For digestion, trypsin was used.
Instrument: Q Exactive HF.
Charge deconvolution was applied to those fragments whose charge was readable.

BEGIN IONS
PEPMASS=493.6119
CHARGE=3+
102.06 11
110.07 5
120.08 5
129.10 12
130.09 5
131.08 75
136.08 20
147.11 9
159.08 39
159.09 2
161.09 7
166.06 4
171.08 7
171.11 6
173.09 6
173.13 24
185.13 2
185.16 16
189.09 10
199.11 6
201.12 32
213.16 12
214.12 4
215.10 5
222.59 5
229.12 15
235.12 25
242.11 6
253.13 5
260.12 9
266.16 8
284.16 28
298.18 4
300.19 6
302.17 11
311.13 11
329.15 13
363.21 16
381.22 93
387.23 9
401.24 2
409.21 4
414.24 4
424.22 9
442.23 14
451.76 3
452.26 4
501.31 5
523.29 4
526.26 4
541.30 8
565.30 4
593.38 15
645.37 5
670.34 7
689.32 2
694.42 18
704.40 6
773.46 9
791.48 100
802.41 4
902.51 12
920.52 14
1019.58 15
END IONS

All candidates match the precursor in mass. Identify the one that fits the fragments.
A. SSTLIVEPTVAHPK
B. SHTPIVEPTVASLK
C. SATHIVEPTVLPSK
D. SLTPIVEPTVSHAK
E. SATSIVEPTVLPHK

E, which is SATSIVEPTVLPHK.

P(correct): 99%
Fragment annotation: 147.11 y1 +K; 381.22 y3 +PH; 593.38 y5 +VL; 694.42 y6 +T; 791.48 y7 +P; 920.52 y8 +E; 1019.58 y9 +V; 159.08 b2 +SA; 260.12 b3 +T; 129.10 y1-H2O; 130.09 y1-NH3; 266.16 y2-H2O; 363.21 y3-H2O; 773.46 y7-H2O; 902.51 y8-H2O; 451.76 y8-H2O++; 242.11 b3-H2O; 329.15 b4-H2O; 442.23 b5-H2O; 541.30 b6-H2O; 670.34 b7-H2O; 131.08 a2; 161.09 int(TS-CO); 171.08 int(TS-H2O); 171.11 int(PT-CO); 173.09 int(AT); 173.13 int(SI-CO); 185.16 int(IV-CO); 189.09 int(TS); 199.11 int(PT); 201.12 int(SI); 213.16 int(IV); 229.12 int(VE); 235.12 int(PH); 298.18 int(PTV); 300.19 int(SIV); 302.17 int(TSI); 401.24 int(TSIV); 645.37 int(PTVLPH); 102.06 imm. E; 110.07 imm. H